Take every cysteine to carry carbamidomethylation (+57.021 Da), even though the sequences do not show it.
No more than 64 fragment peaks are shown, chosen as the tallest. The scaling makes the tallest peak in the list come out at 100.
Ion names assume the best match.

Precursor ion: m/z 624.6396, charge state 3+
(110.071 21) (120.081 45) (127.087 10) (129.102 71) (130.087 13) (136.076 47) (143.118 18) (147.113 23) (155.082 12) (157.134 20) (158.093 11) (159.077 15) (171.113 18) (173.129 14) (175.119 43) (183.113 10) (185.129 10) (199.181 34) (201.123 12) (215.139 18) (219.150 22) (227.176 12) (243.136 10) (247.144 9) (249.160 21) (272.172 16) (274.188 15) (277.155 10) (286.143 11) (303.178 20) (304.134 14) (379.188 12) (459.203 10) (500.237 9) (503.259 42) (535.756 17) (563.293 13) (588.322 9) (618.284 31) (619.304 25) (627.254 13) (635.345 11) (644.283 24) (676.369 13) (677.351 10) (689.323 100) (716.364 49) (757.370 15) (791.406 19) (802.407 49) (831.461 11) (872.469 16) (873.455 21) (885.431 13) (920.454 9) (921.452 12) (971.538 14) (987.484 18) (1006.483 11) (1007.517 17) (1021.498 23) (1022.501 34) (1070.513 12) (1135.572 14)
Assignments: y1 +R at 175.119, y2 +Q at 303.178, y4 +AE at 503.259, y5 +D at 618.284, y6 +A at 689.323, y7 +I at 802.407, y9 +NA at 987.484, b1 +[Acetyl]-K at 171.113, b3 +QC at 459.203, b5 +AN at 644.283, b6 +L at 757.370, b6 2+ at 379.188, b7 +Q at 885.431, b8 2+ +N at 500.237, b9 +A at 1070.513, b9 2+ at 535.756, y1-NH3 at 158.093, b5-NH3 at 627.254, b11-NH3 2+ at 619.304, a1 at 143.118
Best match: [Acetyl]-KQCANLQNAIADAEQR - 0.80; or anything else - 0.20

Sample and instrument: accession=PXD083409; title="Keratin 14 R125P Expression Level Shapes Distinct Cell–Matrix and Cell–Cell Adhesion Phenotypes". Sample organism: Homo sapiens. Conditions of this sample: material: integrin adhesion complexes from keratinocytes; time: 72 h culture; extract: DTBP-crosslinked integrin adhesion complex isolation, in-gel trypsin digestion. Cleavage enzyme: trypsin. Measurements were performed with Q Exactive HF as the instrument.